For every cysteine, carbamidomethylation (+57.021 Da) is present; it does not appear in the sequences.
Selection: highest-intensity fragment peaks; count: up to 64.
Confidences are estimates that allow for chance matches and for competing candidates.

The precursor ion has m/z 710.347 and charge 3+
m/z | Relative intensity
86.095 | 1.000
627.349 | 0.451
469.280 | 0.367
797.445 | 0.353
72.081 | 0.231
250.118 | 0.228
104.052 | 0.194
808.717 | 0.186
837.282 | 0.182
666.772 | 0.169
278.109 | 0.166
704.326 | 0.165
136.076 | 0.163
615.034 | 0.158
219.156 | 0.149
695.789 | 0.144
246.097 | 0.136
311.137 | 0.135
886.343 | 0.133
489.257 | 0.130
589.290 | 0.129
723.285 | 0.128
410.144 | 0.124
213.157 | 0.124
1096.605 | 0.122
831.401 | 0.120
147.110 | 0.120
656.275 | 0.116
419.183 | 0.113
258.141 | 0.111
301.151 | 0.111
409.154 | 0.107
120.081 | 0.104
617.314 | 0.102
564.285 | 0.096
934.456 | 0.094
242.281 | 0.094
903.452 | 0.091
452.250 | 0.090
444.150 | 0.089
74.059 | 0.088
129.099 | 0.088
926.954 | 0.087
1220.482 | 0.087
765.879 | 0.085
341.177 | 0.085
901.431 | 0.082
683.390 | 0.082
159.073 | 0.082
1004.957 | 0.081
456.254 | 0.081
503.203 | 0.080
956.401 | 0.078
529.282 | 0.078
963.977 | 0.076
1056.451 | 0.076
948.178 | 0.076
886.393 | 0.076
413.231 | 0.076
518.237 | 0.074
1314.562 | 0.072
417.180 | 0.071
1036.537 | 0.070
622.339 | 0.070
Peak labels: 147.110 -> y1 +K; 74.059 -> y1^2+; 469.280 -> y4 +PPQ; 627.349 -> y6 +GT; 797.445 -> y8 +GI; 1096.605 -> y11 +GEI; 622.339 -> y12^2+ +F; 278.109 -> b2 +NY; 409.154 -> b3 +M; 723.285 -> b6 +DAQ; 886.343 -> b7 +Y; 258.141 -> y2-NH3; 452.250 -> y4-NH3; 1314.562 -> b11-H2O; 250.118 -> a2; 704.326 -> parent-H2O^3+; 311.137 -> internal YF; 86.095 -> immonium L/I; 104.052 -> immonium M; 120.081 -> immonium F; 136.076 -> immonium Y
Sequence: NYMDAQYFGEIGIGTPPQK
Chance of being right: 0.90
Calculated monoisotopic mass: 2127.9935 Da; Explained intensity: 49%; Cleavages seen: 9 of 18; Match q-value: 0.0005; Observed mass: 2128.019 Da; Order not shown by the fragments: N1-Y2, D4-Q6, G9-I11, G12-I13, G14-T15, P16-Q18

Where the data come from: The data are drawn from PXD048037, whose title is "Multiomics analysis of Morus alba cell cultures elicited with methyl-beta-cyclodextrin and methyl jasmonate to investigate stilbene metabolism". Sample organism: Morus alba. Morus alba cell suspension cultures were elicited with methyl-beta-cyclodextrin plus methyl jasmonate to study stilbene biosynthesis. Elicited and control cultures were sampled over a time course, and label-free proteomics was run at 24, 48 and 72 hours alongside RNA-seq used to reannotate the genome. Recorded for this sample: material: suspension culture cells; extract: total protein, phenol extraction, tryptic digest; treatment: control (unelicited); time: 72 h. The sample was digested using trypsin. Instrument used: 6550 iFunnel Q-TOF LC/MS. Fragmentation used: CID.